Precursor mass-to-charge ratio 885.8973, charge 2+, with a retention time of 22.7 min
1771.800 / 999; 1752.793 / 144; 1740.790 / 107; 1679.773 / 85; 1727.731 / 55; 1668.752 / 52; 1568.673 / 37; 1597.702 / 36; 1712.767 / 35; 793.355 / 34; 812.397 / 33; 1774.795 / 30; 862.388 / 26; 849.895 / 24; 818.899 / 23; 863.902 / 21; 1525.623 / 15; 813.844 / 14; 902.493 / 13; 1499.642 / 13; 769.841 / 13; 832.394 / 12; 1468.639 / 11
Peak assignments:
- 902.493: y9
- 1499.642: y14
- 1525.623: b15
- 1568.673: y15-H2O
Leading candidate: LASEC[Carbamidomethyl]LAAAKEEGAAVK + an iron(III) ion in place of three protons (+52.911 Da) (site open)
Match confidence: 40%

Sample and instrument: This one is from Flavobacterium johnsoniae. Enzyme used for proteolysis: trypsin. Spectra were acquired on timsTOF Pro.